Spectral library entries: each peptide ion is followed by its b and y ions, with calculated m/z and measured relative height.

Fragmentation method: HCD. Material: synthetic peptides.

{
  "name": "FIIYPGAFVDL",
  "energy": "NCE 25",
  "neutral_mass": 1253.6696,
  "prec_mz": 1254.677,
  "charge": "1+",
  "mz_array": [1123.582,1008.555,909.487,881.440,762.419,718.377,374.244,261.160],
  "intensity_array": [36,9,15,31,7,100,13,8],
  "label": ["b10","b9","b8","y8","b7","y7","b3","b2"]
}

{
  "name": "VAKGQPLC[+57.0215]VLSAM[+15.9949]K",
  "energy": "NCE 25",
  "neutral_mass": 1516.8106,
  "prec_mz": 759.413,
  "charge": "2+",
  "mz_array": [1219.617,1066.608,1034.537,953.524,709.878,674.360,565.301,484.288,452.217,365.185,356.229,299.208,294.148],
  "intensity_array": [34,8,100,5,16,80,14,58,9,5,7,5,5],
  "label": ["y11","b10","y9","b9","y13^2","y12^2","y5","b5","y4","y3","b4","b3","y2"]
}

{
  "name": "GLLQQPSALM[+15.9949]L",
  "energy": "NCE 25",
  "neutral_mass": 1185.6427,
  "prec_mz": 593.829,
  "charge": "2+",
  "mz_array": [1055.555,908.520,903.460,795.436,775.402,647.343,540.314,412.255,392.221,284.197,279.137,171.113,132.102],
  "intensity_array": [5,22,8,12,22,100,33,18,11,21,39,7,10],
  "label": ["b10","b9","y8","b8","y7","y6","b5","b4","y3","b3","y2","b2","y1"]
}

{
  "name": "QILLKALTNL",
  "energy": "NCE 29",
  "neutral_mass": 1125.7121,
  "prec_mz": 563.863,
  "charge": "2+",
  "mz_array": [998.661,885.577,881.582,780.534,772.493,667.450,659.409,531.314,498.316,468.318,460.277,355.234,347.193,246.145,242.150,132.102],
  "intensity_array": [5,100,5,7,48,4,51,8,16,5,6,18,21,44,51,30],
  "label": ["y9","y8","b8","b7","y7","b6","y6","y5","b9^2","b4","y4","b3","y3","y2","b2","y1"]
}

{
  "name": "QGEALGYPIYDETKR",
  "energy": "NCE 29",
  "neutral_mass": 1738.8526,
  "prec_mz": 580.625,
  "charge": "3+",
  "mz_array": [1241.616,1184.595,1021.531,929.473,924.479,811.394,806.404,777.894,719.336,713.372,677.854,648.331,621.312,592.801,556.273,533.304,511.269,499.251,462.743,406.201,404.262,386.167,324.669,315.130,303.214,267.156,186.087,175.119],
  "intensity_array": [2,1,33,1,14,55,3,2,7,5,13,16,34,10,4,8,100,1,2,8,3,1,1,4,1,1,3,6],
  "label": ["y10","y9","y8","b9","y7","y6","y14^2","y13^2","b7","y12^2","y11^2","y5","y10^2","y9^2","b6","y4","y8^2","b5","y7^2","y6^2","y3","b4","y5^2","b3","y2","y4^2","b2","y1"]
}

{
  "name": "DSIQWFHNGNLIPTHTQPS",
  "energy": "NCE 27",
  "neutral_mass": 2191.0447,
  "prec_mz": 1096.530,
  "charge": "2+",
  "mz_array": [1760.850,1748.850,1623.791,1562.771,1425.691,1415.703,1312.607,1278.644,1199.523,1164.601,1085.480,1044.008,1039.016,1028.458,995.500,995.482,993.536,938.958,931.453,914.416,880.929,880.452,874.929,781.889,777.357,767.368,708.355,670.315,656.807,630.288,569.268,444.209,432.209,331.161,316.150,203.103,106.050],
  "intensity_array": [3,2,2,7,74,11,19,8,6,7,3,4,8,12,86,86,2,7,20,13,9,11,9,2,5,100,3,3,1,10,11,9,2,4,4,9,1],
  "label": ["b15","y15","b14","y14","b12","y13","b11","y12","b10","y11","b9","b18^2","y18^2","b8","y17^2","b17^2","y9","y16^2","b16^2","b7","b15^2","y8","y15^2","y14^2","b6","y7","y13^2","y6","b11^2","b5","y5","b4","y4","y3","b3","y2","y1"]
}

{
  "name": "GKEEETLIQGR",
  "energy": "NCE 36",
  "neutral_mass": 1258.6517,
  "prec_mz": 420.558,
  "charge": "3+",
  "mz_array": [787.383,687.415,674.299,586.367,473.283,444.209,360.199,315.166,237.145,232.140,186.124,175.119],
  "intensity_array": [5,3,9,16,93,7,100,7,1,27,14,37],
  "label": ["b7","y6","b6","y5","y4","b4","y3","b3","y4^2","y2","b2","y1"]
}

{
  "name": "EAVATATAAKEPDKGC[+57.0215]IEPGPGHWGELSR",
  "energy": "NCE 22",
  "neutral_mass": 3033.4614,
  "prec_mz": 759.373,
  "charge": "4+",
  "mz_array": [945.468,921.949,912.445,890.433,888.766,855.083,831.404,826.386,825.397,797.722,774.043,763.371,750.364,747.378,720.870,717.860,707.665,664.651,596.797,593.958,561.299,551.260,472.240,442.722,371.193,300.155,201.087,175.119],
  "intensity_array": [26,36,88,16,56,53,51,25,13,10,20,24,100,28,9,8,11,32,95,13,19,7,14,12,30,47,57,5],
  "label": ["y27^3","b18^2","y26^3","y16^2","y25^3","y24^3","y23^3","y15^2","b24^3","y22^3","y21^3","b23^3","y20^3","y6","b15^2","y13^2","y19^3","y18^3","y11^2","y16^3","y5","y15^3","b5","y7^2","b4","b3","b2","y1"]
}

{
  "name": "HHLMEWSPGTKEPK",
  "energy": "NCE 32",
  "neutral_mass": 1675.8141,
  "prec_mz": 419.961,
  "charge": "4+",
  "mz_array": [843.457,834.372,756.425,717.335,659.372,652.814,648.292,602.351,579.793,519.250,515.272,501.303,478.559,468.239,461.205,422.232,417.689,388.209,378.716,373.208,324.650,275.125,260.128,244.166,194.608,187.108,147.113,138.066],
  "intensity_array": [16,3,39,5,22,2,22,6,2,18,5,5,2,2,6,19,3,71,37,4,7,100,2,65,3,2,55,2],
  "label": ["y8","b6","y7","b12^2","y6","b11^2","b5","y5","y10^2","b4","y9^2","y4","b12^3","y12^3","b7^2","y8^2","b6^2","b3","y7^2","y3","b5^2","b2","b4^2","y2","b3^2","y3^2","y1","b2^2"]
}

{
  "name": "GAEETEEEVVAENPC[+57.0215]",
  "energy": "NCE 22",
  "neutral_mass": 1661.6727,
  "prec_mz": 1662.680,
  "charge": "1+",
  "mz_array": [1484.639,1387.586,1273.543,1144.500,1073.463,974.395,917.403,875.326,788.361,689.292,590.224,276.101],
  "intensity_array": [4,90,89,51,100,62,6,12,7,19,4,9],
  "label": ["b14","b13","b12","b11","b10","b9","y8","b8","y7","y6","y5","y2"]
}

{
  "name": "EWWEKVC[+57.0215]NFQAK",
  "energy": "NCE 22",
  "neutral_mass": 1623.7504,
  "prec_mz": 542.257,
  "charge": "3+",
  "mz_array": [994.514,866.419,767.350,748.361,739.830,655.322,607.320,562.282,502.208,497.761,493.277,433.713,384.179,346.208,316.129,304.164,247.142,218.150,147.113],
  "intensity_array": [1,2,6,2,1,100,6,54,1,28,2,3,3,1,7,1,1,1,1],
  "label": ["y8","y7","y6","y11^2","b11^2","y10^2","y5","y9^2","b3","y8^2","y4","y7^2","y6^2","y3","b2","y5^2","y4^2","y2","y1"]
}

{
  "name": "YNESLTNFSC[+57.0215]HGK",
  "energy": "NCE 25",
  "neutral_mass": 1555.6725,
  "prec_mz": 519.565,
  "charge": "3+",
  "mz_array": [1063.499,950.415,849.367,735.324,697.312,640.290,588.256,575.769,532.253,501.224,475.711,425.187,407.156,278.114,204.134,147.113],
  "intensity_array": [5,17,19,18,74,100,19,63,27,21,27,9,41,40,10,14],
  "label": ["y9","y8","y7","y6","y12^2","y11^2","y5","y10^2","y9^2","y4","y8^2","y7^2","b3","b2","y2","y1"]
}